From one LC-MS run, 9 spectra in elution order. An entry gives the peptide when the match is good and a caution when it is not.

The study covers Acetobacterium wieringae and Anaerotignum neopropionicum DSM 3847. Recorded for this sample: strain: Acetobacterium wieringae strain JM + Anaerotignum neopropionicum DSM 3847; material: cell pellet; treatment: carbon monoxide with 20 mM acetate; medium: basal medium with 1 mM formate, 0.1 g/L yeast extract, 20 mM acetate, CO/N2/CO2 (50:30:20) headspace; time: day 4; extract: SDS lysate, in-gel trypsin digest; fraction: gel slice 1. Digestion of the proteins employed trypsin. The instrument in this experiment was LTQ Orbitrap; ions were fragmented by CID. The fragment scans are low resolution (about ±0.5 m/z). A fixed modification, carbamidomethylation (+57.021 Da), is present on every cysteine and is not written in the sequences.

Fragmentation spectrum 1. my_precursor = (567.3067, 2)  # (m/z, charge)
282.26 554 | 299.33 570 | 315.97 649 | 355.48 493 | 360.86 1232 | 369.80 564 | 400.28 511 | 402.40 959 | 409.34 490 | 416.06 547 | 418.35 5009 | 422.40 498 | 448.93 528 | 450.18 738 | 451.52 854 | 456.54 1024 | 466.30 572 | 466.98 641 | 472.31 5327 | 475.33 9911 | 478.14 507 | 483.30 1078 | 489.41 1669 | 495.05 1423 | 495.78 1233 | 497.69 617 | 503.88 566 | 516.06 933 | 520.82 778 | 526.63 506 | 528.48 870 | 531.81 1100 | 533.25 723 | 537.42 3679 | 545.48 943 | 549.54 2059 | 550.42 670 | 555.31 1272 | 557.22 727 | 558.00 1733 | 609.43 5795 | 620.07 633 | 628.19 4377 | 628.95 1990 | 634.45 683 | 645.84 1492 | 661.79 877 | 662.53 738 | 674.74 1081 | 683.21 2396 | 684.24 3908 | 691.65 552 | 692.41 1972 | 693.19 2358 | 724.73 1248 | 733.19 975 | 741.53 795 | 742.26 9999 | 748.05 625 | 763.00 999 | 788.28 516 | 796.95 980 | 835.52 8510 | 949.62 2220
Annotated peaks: 472.31 [y4], 609.43 [y5], 369.80 [y6++], 835.52 [y7], 418.35 [y7++], 949.62 [y8], 475.33 [y8++], 531.81 [y9++], 299.33 [b3], 662.53 [b6], 282.26 [b3-NH3], 741.53 [b7-H2O], 634.45 [a6]
First choice: ALNPEHPVTR (85%)
PTMs: none; Formula: C49H80N16O15; Calculated monoisotopic mass: 1132.5989 Da; Precursor mass error: -0.1 ppm; Taxon: Acetobacterium wieringae

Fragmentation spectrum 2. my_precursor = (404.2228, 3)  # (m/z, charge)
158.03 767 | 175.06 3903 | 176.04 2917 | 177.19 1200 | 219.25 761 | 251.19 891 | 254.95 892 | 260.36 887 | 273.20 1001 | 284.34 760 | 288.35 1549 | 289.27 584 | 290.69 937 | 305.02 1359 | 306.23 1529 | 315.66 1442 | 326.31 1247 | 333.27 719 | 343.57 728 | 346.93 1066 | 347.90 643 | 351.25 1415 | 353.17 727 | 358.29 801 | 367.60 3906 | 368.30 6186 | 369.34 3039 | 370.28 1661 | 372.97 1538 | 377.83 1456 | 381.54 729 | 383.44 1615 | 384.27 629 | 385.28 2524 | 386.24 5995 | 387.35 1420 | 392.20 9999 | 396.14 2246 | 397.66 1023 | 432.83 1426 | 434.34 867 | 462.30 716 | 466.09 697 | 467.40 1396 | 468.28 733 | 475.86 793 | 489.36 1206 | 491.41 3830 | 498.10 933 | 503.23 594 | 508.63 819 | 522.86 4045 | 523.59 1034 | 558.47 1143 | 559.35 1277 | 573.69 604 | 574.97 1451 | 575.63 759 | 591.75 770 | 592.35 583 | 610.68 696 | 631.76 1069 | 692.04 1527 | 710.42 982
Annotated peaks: nothing assigned
First choice: no reliable match

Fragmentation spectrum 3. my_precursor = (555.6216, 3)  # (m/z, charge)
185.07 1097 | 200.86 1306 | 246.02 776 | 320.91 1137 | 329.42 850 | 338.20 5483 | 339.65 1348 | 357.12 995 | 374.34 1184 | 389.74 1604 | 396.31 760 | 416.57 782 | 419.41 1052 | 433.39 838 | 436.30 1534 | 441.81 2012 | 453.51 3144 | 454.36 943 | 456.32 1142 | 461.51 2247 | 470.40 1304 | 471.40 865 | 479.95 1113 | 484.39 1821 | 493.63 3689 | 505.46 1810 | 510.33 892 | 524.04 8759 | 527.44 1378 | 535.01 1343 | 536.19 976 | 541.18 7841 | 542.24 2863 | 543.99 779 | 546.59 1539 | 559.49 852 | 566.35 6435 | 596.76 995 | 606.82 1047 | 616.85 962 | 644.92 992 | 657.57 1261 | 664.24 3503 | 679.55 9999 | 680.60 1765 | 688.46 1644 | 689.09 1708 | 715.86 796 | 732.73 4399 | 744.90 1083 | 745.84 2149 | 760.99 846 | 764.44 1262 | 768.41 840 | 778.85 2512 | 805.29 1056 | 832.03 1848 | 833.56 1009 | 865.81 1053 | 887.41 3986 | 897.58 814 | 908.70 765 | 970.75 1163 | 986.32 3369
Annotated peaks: 338.20 [y2], 897.58 [y7], 541.18 [b5], 768.41 [b8], 664.24 [b13++], 745.84 [b14++], 542.24 [b5 isotope]
First choice: GEIQLVGATTLDEYR (40%)

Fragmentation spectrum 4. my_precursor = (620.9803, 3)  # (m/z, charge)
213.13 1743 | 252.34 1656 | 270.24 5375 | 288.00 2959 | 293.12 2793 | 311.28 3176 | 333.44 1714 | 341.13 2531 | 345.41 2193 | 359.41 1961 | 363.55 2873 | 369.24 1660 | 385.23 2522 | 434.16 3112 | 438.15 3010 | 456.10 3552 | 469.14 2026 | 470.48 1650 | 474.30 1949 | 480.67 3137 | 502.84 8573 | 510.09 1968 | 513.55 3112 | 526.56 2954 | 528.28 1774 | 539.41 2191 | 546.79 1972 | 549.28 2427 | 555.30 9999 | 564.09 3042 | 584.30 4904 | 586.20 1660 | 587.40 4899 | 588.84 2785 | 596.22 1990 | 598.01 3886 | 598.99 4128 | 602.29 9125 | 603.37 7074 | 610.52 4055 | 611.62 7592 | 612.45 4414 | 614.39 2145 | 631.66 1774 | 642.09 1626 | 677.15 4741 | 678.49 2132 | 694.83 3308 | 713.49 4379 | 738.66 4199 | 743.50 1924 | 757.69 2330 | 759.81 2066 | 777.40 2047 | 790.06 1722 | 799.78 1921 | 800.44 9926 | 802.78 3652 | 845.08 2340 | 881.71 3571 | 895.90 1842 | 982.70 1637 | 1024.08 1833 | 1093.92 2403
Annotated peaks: 598.99 [y10++], 438.15 [y11+++], 743.50 [y13++], 799.78 [y14++], 881.71 [y15++], 611.62 [b11++], 293.12 [y2-NH3], 539.41 [y9-H2O++]
First choice: VYISSDTDKVLNESYK (45%)

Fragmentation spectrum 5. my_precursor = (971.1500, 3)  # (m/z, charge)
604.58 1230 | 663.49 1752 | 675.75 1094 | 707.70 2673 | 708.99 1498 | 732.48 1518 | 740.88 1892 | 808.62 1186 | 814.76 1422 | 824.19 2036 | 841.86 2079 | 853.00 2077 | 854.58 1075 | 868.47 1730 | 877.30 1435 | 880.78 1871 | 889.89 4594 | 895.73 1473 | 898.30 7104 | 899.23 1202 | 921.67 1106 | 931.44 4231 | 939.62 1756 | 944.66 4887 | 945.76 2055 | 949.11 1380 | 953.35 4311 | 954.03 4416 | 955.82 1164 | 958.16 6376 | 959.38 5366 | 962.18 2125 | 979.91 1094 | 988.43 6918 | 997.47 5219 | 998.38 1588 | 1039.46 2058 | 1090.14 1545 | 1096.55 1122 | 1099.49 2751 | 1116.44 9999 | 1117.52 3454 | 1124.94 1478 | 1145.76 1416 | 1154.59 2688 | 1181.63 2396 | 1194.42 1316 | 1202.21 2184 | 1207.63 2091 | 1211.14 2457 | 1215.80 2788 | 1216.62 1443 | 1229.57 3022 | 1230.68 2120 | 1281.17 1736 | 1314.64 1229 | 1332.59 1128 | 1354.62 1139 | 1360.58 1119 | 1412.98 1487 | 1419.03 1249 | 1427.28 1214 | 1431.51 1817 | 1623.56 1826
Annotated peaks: nothing assigned
First choice: not identified

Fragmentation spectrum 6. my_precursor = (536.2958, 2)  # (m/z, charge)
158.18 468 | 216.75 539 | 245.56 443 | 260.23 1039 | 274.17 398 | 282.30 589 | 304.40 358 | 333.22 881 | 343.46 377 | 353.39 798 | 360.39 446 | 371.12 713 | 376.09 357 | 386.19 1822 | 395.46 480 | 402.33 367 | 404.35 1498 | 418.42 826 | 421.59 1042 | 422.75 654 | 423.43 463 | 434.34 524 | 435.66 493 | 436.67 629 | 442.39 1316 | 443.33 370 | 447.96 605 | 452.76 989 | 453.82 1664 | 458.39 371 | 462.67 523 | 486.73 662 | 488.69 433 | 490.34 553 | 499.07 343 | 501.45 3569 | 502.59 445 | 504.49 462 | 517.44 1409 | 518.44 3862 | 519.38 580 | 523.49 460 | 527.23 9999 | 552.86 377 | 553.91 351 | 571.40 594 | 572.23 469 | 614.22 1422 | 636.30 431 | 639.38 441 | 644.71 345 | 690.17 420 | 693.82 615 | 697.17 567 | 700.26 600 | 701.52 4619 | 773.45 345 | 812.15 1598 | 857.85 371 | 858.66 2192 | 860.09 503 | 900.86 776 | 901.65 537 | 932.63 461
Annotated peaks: nothing assigned
First choice: no peptide assigned

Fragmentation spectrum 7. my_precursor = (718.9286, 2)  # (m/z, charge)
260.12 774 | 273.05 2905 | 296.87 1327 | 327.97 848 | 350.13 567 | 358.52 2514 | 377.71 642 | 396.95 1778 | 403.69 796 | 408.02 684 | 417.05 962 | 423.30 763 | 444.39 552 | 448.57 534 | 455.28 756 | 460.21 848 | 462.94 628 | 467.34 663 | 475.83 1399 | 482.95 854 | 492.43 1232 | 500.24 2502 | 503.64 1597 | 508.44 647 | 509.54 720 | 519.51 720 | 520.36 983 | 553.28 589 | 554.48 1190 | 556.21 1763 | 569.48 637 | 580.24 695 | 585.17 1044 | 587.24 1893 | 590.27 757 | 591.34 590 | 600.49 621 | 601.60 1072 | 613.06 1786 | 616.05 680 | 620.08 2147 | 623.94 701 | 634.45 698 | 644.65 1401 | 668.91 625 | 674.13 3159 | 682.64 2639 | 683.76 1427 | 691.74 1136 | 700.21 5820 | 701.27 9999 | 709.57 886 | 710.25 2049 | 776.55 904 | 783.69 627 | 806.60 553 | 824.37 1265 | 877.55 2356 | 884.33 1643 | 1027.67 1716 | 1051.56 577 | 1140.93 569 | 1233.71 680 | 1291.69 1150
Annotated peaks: 556.21 [y6], 613.06 [y7], 1051.56 [y11], 273.05 [b3], 824.37 [b8], 1291.69 [y14-NH3], 806.60 [b8-H2O]
First choice: QGSILLLVGPPGTGK (25%)

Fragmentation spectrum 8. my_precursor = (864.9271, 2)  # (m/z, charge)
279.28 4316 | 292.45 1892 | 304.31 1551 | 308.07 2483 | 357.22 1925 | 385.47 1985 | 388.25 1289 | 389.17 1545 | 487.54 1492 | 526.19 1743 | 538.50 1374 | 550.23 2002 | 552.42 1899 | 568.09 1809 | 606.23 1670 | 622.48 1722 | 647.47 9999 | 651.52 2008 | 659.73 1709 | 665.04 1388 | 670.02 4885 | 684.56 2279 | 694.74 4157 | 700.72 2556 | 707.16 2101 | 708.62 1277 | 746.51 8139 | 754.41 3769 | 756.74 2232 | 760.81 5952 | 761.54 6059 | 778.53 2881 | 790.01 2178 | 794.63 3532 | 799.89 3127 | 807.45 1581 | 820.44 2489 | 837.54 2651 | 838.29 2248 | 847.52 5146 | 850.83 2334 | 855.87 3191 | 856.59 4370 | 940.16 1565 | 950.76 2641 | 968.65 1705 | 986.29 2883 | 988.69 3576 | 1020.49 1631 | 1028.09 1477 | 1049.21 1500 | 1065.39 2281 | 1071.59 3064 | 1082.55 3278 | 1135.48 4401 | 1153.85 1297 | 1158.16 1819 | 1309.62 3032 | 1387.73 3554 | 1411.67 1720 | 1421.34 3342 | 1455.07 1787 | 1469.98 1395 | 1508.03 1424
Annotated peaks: 550.23 [y4], 647.47 [y5], 761.54 [y6], 988.69 [y8], 1135.48 [y9], 1411.67 [y11], 968.65 [b8], 1082.55 [b9], 837.54 [b7-H2O], 950.76 [b8-H2O], 855.87 [precursor-H2O++]
First choice: IGFFEFNLNPM[Oxidation]EVR (90%)
PTMs: oxidation on M11; Formula: C80H117N19O22S; Calculated monoisotopic mass: 1727.8341 Da; Precursor mass error: +3.2 ppm; Taxon: Acetobacterium wieringae

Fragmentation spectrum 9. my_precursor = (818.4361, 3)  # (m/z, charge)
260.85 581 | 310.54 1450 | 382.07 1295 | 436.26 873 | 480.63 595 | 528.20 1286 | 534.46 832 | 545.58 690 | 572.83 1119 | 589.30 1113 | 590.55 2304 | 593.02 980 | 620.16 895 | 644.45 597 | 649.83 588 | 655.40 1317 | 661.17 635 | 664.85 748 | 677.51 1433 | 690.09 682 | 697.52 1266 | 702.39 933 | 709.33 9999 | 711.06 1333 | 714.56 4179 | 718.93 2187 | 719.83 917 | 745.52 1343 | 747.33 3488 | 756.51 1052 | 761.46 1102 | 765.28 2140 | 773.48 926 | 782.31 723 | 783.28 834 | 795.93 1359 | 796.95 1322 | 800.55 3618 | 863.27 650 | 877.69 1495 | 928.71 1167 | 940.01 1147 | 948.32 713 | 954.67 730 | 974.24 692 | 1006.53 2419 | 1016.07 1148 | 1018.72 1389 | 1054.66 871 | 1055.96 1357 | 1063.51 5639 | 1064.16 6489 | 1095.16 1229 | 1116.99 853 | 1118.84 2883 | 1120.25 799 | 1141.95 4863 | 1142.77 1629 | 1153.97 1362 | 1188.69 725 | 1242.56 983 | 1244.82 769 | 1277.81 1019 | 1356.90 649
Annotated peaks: nothing assigned
First choice: no reliable match